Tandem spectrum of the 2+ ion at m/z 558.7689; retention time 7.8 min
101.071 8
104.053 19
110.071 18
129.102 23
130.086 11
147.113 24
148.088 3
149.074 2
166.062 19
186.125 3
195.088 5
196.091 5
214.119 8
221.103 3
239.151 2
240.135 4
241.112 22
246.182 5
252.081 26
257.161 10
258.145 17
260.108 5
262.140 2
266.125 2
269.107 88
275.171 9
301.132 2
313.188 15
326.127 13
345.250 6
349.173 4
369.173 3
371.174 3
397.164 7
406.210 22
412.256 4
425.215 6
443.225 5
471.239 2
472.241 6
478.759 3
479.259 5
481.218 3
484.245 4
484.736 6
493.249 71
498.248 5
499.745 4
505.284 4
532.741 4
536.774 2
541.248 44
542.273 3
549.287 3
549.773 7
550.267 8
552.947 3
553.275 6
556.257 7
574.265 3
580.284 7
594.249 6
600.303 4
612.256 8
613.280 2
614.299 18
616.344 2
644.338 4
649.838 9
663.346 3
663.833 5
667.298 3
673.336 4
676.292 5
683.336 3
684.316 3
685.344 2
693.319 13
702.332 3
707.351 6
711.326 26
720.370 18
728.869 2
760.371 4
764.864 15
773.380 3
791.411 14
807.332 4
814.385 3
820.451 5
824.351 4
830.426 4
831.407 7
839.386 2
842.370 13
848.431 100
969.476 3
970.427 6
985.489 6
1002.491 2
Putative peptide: MHGAGGTVMQK
Assignment confidence: 0.99
Elemental formula: C45H77N15O14S2
Calculated mass: 1115.5216 Da
Bonds covered: 9 of 10
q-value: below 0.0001
Protein's organism: Methanococcus maripaludis
Neutral mass: 1115.523 Da
Peak identities: imm(Q) (101.071), imm(M) (104.053), imm(H) (110.071), y1-H2O+ (129.102), y1-NH3+ (130.086), y1+ (147.113), int(HG) (195.088), a2+ (241.112), y2-H2O+ (257.161), y2-NH3+ (258.145), int(MQ) (260.108), int(HGA) (266.125), b2+ (269.107), y2+ (275.171), b3+ (326.127), a4+ (369.173), b4+ (397.164), y3+ (406.210), y10-H2O++ (484.245), y10-NH3++ (484.736), y10++ (493.249), y4+ (505.284), b7-H2O+ (594.249), b7+ (612.256), y6+ (663.346), b8-H2O+ (693.319), b8+ (711.326), y7+ (720.370), y8+ (791.411), b9-H2O+ (824.351), y9-H2O+ (830.426), y9-NH3+ (831.407), b9+ (842.370), y9+ (848.431), b10+ (970.427), y10+ (985.489)

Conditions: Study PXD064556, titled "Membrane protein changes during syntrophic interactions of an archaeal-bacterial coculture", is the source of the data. The study's record names Nitratidesulfovibrio vulgaris str. Hildenborough and Methanococcus maripaludis S2. The sample: treatment: monoculture; material: whole cells; medium: CCMA medium, anaerobic, 37 °C; time: stationary phase. Digestion: trypsin. The fragmentation method was HCD, and the measurements were made on Orbitrap Exploris 480.